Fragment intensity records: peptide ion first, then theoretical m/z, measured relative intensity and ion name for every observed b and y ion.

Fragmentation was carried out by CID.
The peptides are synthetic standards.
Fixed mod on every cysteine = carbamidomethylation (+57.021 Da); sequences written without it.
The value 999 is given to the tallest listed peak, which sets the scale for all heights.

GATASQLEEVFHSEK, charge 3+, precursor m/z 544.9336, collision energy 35
182.10(1) y3^2; 230.11(21) b3; 250.63(10) y4^2; 276.16(4) y2; 301.15(15) b4
324.16(28) y5^2; 363.19(45) y3; 373.70(54) y6^2; 388.18(7) b5; 438.22(72) y7^2
500.25(57) y4; 502.74(366) y8^2; 516.24(7) b6; 559.28(64) y9^2; 623.31(90) y10^2
629.33(9) b7; 635.81(8) b12^2; 647.31(110) y5; 666.83(999) y11^2; 702.34(343) y12^2
743.84(62) b14^2; 746.38(56) y6; 758.37(7) b8; 788.39(4) y14^2; 875.43(61) y7
887.41(1) b9; 986.48(1) b10; 1004.47(15) y8; 1117.55(3) y9

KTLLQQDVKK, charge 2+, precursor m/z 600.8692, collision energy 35
230.15(33) b2; 275.21(108) y2; 292.69(1) b5^2; 309.18(6) y5^2; 343.23(64) b3
373.21(15) y6^2; 374.28(448) y3; 414.23(8) b7^2; 429.76(69) y7^2; 456.32(105) b4
486.30(98) y8^2; 489.30(96) y4; 527.82(188) b9^2; 536.82(999) y9^2; 584.38(140) b5
617.36(103) y5; 712.44(62) b6; 745.42(237) y6; 827.46(831) b7; 858.50(224) y7
926.53(497) b8; 971.59(291) y8; 1054.63(524) b9; 1072.64(389) y9

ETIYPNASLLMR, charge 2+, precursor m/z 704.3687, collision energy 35
231.10(6) b2; 306.16(20) y2; 344.18(57) b3; 402.72(1) y7^2; 419.24(33) y3
451.25(125) y8^2; 507.24(87) b4; 532.78(195) y9^2; 589.32(32) y10^2; 604.30(6) b5
619.36(63) y5; 639.85(6) y11^2; 690.40(31) y6; 718.34(3) b6; 789.38(10) b7
804.44(28) y7; 876.41(4) b8; 901.49(999) y8; 989.49(9) b9; 1064.56(191) y9
1102.58(10) b10; 1177.64(31) y10; 1233.62(6) b11

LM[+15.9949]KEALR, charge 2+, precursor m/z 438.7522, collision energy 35
175.12(114) y1; 259.64(10) b4^2; 261.13(210) b2; 288.20(49) y2; 308.69(94) y5^2
359.24(209) y3; 382.21(404) y6^2; 389.22(165) b3; 488.28(376) y4; 518.26(59) b4
589.30(21) b5; 616.38(999) y5; 702.39(70) b6; 763.41(39) y6

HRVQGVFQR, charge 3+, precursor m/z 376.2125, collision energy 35
147.59(66) b2^2; 152.09(4) y2^2; 175.12(133) y1; 197.12(24) b3^2; 225.63(111) y3^2
261.15(175) b4^2; 289.66(261) b5^2; 294.17(128) b2; 303.18(180) y2; 339.20(264) b6^2
367.70(79) y6^2; 393.24(49) b3; 412.73(110) b7^2; 417.24(41) y7^2; 450.25(999) y3
476.76(103) b8^2; 495.29(352) y8^2; 521.29(47) b4; 549.31(78) y4; 578.32(140) b5
606.34(219) y5; 677.38(84) b6; 734.39(19) y6; 824.45(17) b7; 833.46(27) y7

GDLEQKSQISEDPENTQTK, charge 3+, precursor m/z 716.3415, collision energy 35
239.14(1) y4^2; 248.16(27) y2; 286.14(15) b3; 296.16(1) y5^2; 336.17(1) b6^2
360.68(2) y6^2; 376.22(22) y3; 379.69(1) b7^2; 409.21(425) y7^2; 415.18(51) b4
443.72(27) b8^2; 466.72(74) y8^2; 477.27(67) y4; 500.26(165) b9^2; 531.24(43) y9^2
543.24(59) b5; 543.77(159) b10^2; 574.76(197) y10^2; 591.31(71) y5; 608.30(231) b11^2
631.30(108) y11^2; 665.81(999) b12^2; 671.34(36) b6; 695.33(19) y12^2; 720.35(7) y6
738.84(27) y13^2; 758.37(26) b7; 778.86(52) b14^2; 802.89(33) y14^2; 817.41(665) y7
835.88(57) b15^2; 866.92(136) y15^2; 886.40(152) b16^2; 886.43(152) b8; 931.44(108) y16^2
932.43(421) y8; 950.43(103) b17^2; 999.51(217) b9; 1000.96(167) b18^2; 1045.50(15) y18^2
1061.47(120) y9; 1086.54(42) b10; 1148.51(176) y10; 1215.59(50) b11; 1261.59(19) y11
1330.61(140) b12; 1771.80(1) b16

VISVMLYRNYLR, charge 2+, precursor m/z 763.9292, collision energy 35
213.16(1) b2; 288.20(74) y2; 300.19(264) b3; 399.26(101) b4; 442.74(23) y6^2
451.27(102) y3; 499.28(66) y7^2; 530.30(106) b5; 564.80(105) y8^2; 565.31(504) y4
614.34(174) y9^2; 620.33(103) b10^2; 643.38(51) b6; 657.85(291) y10^2; 714.40(158) y11^2
721.41(171) y5; 806.45(32) b7; 884.47(99) y6; 962.55(271) b8; 997.56(69) y7
1076.59(140) b9; 1128.60(62) y8; 1227.67(30) y9; 1239.66(256) b10; 1314.70(62) y10
1352.74(999) b11; 1427.78(4) y11